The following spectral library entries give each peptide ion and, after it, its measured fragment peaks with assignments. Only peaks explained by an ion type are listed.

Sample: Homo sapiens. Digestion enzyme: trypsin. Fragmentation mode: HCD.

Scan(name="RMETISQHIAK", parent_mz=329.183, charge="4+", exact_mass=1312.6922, Mz=np.array([110.073, 129.104, 130.088, 147.114, 216.100, 218.152, 223.157, 251.153, 260.156, 288.151, 290.170, 331.237, 335.150, 342.198, 353.160, 389.200, 398.742, 417.195, 466.246, 468.298, 490.249, 500.234, 518.244, 683.390]), rel_int=np.array([35, 37, 32, 34, 18, 38, 25, 37, 37, 95, 17, 24, 18, 100, 50, 34, 14, 88, 32, 56, 27, 48, 73, 71]), ann=["H immonium", "y1-H2O", "y1-NH3", "y1", "internal SQ", "y2", "internal HI-CO", "internal HI", "a2", "b2", "y5-NH3++", "y3", "internal SQH-H2O", "y6++", "internal SQH", "a3", "y7++", "b3", "internal ISQH", "y4", "a4", "b4-H2O", "b4", "y6"])
Certainty: very high